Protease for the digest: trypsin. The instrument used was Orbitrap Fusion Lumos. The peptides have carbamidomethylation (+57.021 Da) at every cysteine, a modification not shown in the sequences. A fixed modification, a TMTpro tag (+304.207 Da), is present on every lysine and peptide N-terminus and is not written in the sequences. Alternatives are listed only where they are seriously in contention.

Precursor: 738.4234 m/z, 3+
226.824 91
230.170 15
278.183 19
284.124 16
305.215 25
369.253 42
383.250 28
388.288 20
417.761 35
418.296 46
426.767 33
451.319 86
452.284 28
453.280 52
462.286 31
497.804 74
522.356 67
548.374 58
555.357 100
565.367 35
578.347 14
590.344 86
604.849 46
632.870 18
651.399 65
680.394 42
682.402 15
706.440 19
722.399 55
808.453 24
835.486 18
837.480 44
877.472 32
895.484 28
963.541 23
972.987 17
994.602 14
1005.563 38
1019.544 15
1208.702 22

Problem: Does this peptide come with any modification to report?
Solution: No.

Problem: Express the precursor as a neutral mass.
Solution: In daltons, 2212.248, from (m/z − 1.00728) × 3.

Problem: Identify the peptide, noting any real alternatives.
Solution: IHPLSAAVDPAWEAK
Match probability: 99%

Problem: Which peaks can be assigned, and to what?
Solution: b2(2+) 278.18, int. DPA 284.12, whole tag 305.22, b4(2+) 383.25, b5-18(2+) 417.76, b1 418.30, b5(2+) 426.77, y1 451.32, b6-18(2+) 453.28, b6(2+) 462.29, b7(2+) 497.80, y2 522.36, b2 555.36, b9(2+) 604.85, y3 651.40, y4 837.48, b7 994.60, y6 1005.56, b9 1208.70

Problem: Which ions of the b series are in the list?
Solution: b1, b2, b4, b5, b6, b7 and b9.

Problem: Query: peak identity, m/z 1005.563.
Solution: At m/z 1005.563 the ion is y6, which denotes the last 6 residues (PAWEAK), charge 1+.

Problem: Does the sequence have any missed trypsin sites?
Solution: No site was missed.

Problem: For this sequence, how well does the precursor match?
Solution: m/z (calc) = 738.4240; error = -0.8 ppm.